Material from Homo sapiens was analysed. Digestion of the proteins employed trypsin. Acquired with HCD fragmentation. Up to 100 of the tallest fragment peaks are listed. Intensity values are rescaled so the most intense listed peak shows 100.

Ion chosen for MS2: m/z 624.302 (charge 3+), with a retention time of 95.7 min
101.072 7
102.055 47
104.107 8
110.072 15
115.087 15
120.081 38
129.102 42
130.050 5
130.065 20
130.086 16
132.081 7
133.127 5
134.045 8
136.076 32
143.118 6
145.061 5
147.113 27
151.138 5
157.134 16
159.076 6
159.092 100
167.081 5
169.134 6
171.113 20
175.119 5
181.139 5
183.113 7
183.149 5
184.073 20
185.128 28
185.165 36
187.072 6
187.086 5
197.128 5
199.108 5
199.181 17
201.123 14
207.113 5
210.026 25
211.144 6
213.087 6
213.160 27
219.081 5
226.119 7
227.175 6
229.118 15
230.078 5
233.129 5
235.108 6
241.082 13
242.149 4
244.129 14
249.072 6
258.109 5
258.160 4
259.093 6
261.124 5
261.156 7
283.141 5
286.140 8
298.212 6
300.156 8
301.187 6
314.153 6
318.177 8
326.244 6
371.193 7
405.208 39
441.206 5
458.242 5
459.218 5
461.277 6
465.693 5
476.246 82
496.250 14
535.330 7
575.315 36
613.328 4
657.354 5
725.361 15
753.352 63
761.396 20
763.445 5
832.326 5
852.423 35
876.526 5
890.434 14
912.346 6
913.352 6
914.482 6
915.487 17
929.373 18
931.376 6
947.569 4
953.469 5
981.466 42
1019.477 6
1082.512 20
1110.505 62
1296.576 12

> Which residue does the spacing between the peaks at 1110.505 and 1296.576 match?
The spacing of 186.071 matches tryptophan (W), whose residue mass is 186.079.

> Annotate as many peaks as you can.
159.09 [Imm-W], 476.25 [y5], 753.35 [b6], 1110.51 [b9], 102.06 [Imm-E], 981.47 [b8], 129.10 [y1-H2O], 405.21 [y4], 575.32 [y6], 852.42 [b7], 147.11 [y1], 761.40 [y7], 1082.51 [a9], 171.11 [int(VA)], 130.09 [y1-NH3], 229.12 [int(EV)], 725.36 [a6], 496.25 [b4], 244.13 [y2-NH3], 890.43 [y8], 201.12 [int(EV-CO)], 241.08 [b2], 1296.58 [b10], 318.18 [y3], 101.07 [Imm-Q], 261.16 [y2], 159.08 [int(AS)], 259.09 [int(EE)], 1019.48 [y9], 143.12 [int(VA-CO)], 213.09 [a2], 953.47 [a8], 258.11 [int(QE)], 459.22 [y5-NH3], 145.06 [int(SG)]

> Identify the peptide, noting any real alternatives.
[-17.0265]-QEVRQEVEEWVASGNK (prob. 0.99)

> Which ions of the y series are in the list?
y1, y2, y3, y4, y5, y6, y7, y8 and y9.

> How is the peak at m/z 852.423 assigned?
That peak, m/z 852.423, is b7: the first 7 residues (QEVRQEV), charge 1+.